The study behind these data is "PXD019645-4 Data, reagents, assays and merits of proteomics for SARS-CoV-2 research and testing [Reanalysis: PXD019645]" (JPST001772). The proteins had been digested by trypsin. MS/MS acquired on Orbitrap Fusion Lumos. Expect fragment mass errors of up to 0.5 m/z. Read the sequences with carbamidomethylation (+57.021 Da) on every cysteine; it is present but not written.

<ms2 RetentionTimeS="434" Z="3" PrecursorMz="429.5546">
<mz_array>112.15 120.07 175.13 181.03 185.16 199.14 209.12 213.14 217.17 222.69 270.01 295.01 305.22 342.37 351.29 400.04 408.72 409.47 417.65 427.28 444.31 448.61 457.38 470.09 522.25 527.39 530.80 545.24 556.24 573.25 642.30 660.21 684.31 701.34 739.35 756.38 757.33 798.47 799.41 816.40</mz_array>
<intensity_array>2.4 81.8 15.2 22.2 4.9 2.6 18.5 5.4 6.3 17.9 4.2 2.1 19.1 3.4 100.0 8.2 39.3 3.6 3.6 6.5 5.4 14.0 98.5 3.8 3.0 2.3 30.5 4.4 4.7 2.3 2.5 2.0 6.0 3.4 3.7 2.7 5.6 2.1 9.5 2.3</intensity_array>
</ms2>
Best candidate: EPFPDGAELRR
Match probability: 0.99
Modifications: none
Chemical formula: C56H87N17O18
Calculated mass: 1285.6415 Da
Precursor error: +0.4 ppm
Matched intensity: 82%
Bond coverage: 7 of 10
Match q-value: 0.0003
Residues whose order the peaks leave open: E1-P2, G6-A7, L9-R10
Assigned peaks: 175.13 = y1, 444.31 = y3, 222.69 = y3++, 573.25 = y4, 701.34 = y6, 351.29 = y6++, 816.40 = y7, 408.72 = y7++, 457.38 = y8++, 305.22 = y8+++, 530.80 = y9++, 427.28 = y3-NH3, 799.41 = y7-NH3, 209.12 = b2-H2O, 199.14 = a2, 400.04 = y7-H2O++ or y7-NH3++, 448.61 = y8-H2O++ or y8-NH3++, 120.07 = imm. F